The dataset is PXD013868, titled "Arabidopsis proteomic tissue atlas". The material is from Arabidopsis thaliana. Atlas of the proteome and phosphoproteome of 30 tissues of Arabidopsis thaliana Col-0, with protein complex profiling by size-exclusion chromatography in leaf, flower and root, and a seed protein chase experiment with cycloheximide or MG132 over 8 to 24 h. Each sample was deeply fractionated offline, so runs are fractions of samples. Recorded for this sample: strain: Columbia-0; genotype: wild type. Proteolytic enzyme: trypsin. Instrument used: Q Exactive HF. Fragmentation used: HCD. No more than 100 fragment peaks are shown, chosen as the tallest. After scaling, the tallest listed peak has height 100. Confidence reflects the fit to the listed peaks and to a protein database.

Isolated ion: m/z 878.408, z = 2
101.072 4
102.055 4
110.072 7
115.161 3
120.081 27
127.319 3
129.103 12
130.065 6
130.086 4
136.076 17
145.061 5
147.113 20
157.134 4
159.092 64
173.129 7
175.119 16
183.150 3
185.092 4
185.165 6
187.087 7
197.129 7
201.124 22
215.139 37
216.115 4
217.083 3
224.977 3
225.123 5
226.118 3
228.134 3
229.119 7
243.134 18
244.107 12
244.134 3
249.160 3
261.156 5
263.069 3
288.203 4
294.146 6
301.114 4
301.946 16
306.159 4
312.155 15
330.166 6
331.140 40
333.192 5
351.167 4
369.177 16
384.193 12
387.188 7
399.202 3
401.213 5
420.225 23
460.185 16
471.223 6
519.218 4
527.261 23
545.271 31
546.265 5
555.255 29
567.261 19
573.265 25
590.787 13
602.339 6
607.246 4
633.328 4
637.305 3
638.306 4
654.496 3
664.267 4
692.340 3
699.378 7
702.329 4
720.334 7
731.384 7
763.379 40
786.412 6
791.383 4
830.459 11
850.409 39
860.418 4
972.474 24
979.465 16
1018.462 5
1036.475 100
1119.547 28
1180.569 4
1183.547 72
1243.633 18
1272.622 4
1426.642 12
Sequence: ELSGWFGESPVM(+15.99)SWK, 0.99
Modified residues: oxidation on M12 | Calculated mass: 1754.7974 Da | Explained intensity: 73% | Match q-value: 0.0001 | Organism: Arabidopsis thaliana | Observed mass: 1754.801 Da | Order not fixed by the main ion series: E1-L2, P10-V11
Fragment matches:
a1+: 102.055
immonium F: 120.081
y1-H2O+: 129.103
y1-NH3+: 130.086
int SG: 145.061
y1+: 147.113
immonium W: 159.092
int LS-CO: 173.129
int SP: 185.092
int PV: 197.129
int LS: 201.124
a2+: 215.139
int GW-CO: 216.115
int ES: 217.083
b2-H2O+: 225.123
b2+: 243.134
int GW: 244.107
b3-H2O+: 312.155
b3+: 330.166
int SGW: 331.140
y2+: 333.192
b4-H2O+: 369.177
b4+: 387.188
y3+: 420.225
a5+: 545.271
b5-H2O+: 555.255
y4+: 567.261
b5+: 573.265
a6+: 692.340
y6-CH4SO+: 699.378
b6-H2O+: 702.329
b6+: 720.334
y6+: 763.379
y7-CH4SO+: 786.412
y7+: 850.409
y9-CH4SO+: 972.474
y8+: 979.465
y9-H2O+: 1018.462
y9+: 1036.475
y10-CH4SO+: 1119.547
y10+: 1183.547
y12+: 1426.642